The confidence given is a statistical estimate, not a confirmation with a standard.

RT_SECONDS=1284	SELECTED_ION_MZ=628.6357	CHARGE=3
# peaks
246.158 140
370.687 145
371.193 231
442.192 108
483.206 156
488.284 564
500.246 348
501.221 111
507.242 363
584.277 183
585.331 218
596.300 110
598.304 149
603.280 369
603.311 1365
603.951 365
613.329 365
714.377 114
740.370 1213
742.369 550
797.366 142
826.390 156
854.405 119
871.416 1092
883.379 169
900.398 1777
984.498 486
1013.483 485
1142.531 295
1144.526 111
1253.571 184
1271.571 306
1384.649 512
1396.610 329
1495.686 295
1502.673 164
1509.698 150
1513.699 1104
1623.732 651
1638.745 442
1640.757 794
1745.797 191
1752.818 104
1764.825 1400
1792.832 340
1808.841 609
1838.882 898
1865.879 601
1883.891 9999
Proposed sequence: K(glut)QELEEIC(cam)HDLEAR 45%
Observed mass: 1882.885 Da
Peak assignments: y2 (246.158); y4 (488.284); y5 (603.311); y6 (740.370); y6(2+) (370.687); y7 (900.398); y8 (1013.483); y8(2+) (507.242); y9 (1142.531); y10 (1271.571); y11 (1384.649); y12 (1513.699); b2 (371.193); b4 (613.329); b5 (742.369); b6 (871.416); b7 (984.498); b8 (1144.526); b10 (1396.610); b11 (1509.698); b12 (1638.745); y7-NH3 (883.379); y7-NH3(2+) (442.192); y10-H2O (1253.571); y12-H2O (1495.686); y13-H2O (1623.732); b3-NH3 (483.206); b4-NH3 (596.300); parent (1883.891); int. ELEE (501.221)

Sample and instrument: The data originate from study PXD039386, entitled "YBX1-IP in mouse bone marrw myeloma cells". The sample under study is from Mus musculus. Recorded for this sample: material: bone marrow myeloma cells; treatment: immunoprecipitation with anti-YBX1 antibody; extract: YBX1 immunoprecipitate, in-gel trypsin digest. Protease for the digest: trypsin. Measured on Q Exactive HF (CID).